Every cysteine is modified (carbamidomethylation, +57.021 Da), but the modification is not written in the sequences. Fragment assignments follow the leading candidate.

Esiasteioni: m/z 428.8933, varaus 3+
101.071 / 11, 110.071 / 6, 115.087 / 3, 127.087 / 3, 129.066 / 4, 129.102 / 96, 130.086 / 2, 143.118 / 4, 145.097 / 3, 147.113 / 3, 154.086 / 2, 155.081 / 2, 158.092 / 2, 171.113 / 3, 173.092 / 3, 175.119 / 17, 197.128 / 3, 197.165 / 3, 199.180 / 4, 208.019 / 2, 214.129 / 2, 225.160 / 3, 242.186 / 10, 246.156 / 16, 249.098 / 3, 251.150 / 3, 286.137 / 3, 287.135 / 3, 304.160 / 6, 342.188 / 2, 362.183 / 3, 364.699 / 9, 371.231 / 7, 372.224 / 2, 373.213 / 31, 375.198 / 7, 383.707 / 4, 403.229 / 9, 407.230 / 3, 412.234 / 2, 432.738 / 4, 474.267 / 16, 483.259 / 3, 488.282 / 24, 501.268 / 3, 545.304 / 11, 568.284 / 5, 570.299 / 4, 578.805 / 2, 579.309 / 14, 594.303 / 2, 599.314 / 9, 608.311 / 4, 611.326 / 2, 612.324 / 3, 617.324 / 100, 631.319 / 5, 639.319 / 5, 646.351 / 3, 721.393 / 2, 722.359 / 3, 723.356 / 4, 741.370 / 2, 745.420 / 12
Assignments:
  101.071 a2
  129.066 b2
  158.092 a3
  175.119 y1
  287.135 y2-NH3
  304.160 y2
  342.188 b4
  403.229 y3
  474.267 y4
  545.304 y5
  568.284 b6
  578.805 y11++
  611.326 a7
  639.319 b7
  646.351 y6
  722.359 b8-H2O
Likeliest peptide: GAGRPEATAAVER [confident, 99%]
Modifications: none | Chemical formula: C52H89N19O19 | Monoisotopic mass: 1283.6582 Da | Error: -0.1 ppm | Share of listed intensity explained: 19% | Bond coverage: 9 of 12 | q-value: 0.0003 | Species: Amycolatopsis mediterranei | Order not fixed by the main ion series: G1-A2, G3-R4, P5-E6
Another precursor seems to contribute: LKELEAR/2 at m/z 429.76, with b2 242.186, y2 246.156, b3 371.231, y3 375.198, y4 488.282, y5 617.324, y6 745.420

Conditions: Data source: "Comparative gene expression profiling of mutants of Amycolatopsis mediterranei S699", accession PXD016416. The sample was taken from Amycolatopsis mediterranei S699. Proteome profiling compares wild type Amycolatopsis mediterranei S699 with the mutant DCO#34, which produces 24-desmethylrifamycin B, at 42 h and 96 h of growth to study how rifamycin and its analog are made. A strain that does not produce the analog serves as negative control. Digestion of the proteins employed trypsin. The experiment used Q Exactive as its mass spectrometer.